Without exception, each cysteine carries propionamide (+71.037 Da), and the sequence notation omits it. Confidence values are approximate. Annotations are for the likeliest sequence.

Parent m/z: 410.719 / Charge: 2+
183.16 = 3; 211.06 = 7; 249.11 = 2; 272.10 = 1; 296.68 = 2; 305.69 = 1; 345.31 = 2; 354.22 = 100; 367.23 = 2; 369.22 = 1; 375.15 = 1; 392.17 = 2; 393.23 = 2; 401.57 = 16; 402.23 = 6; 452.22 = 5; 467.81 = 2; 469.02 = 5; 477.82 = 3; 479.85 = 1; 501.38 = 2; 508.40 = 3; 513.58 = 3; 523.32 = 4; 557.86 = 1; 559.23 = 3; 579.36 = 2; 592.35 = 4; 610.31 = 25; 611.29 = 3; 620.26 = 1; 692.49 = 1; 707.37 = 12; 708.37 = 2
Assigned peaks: 183.16 -> a2 | 211.06 -> b2 | 354.22 -> y6++ | 369.22 -> b4 | 401.57 -> precursor-H2O++ | 452.22 -> y3 | 523.32 -> y4 | 592.35 -> y5-H2O | 610.31 -> y5 | 611.29 -> y5 isotope | 707.37 -> y6 | 708.37 -> y6 isotope
Best candidate: IPSAYNR (near certain)
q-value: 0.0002; Order not fixed by the main ion series: Y5-R7

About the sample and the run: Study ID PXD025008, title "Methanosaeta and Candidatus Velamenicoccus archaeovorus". Experimental condition: run type: fraction series; organism: Methanosaeta and Candidatus Velamenicoccus archaeovorus (enrichment culture); material: cells; medium: methanogenic medium with limonene as carbon source; extract: 10 000 S pellet (10kS cells); fraction: gel slice 02. Proteins were proteolysed with trypsin. Which instrument and fragmentation? LTQ Orbitrap Velos and CID. Fragments were measured at unit resolution, so match them within 0.5 m/z.